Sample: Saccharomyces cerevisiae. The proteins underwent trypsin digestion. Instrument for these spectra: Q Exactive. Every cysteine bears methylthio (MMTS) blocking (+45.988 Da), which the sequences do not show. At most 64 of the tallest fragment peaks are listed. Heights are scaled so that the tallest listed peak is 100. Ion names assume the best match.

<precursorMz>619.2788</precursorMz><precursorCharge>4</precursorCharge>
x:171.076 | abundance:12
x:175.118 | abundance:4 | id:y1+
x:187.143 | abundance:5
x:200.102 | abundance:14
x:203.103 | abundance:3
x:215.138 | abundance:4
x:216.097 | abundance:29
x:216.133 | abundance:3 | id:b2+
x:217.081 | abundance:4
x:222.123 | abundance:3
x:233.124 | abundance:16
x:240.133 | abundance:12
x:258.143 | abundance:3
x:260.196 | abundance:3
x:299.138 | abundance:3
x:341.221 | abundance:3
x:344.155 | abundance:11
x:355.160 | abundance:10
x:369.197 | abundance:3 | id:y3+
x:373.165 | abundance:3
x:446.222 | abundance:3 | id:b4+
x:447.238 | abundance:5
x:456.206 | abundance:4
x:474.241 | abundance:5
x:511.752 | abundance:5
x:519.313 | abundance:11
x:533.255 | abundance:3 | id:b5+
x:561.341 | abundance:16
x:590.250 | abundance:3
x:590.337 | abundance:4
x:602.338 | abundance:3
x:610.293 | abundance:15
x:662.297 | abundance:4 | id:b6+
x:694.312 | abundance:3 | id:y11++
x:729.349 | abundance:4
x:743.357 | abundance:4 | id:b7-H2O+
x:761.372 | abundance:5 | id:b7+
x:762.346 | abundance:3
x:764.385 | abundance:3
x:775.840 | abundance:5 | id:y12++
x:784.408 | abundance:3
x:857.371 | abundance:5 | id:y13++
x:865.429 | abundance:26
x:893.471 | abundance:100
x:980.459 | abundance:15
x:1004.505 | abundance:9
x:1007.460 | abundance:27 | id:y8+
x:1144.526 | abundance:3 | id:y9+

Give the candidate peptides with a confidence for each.
SKTESEVYYENHPQSYYHGR
Certainty: 99%
Competing matches: none
Likely also present: SGAQPNYSATLK/2 at m/z 618.81, with b3+ 216.097, y2+ 260.196, b4+ 344.155, y5+ 519.313, y8+ 893.471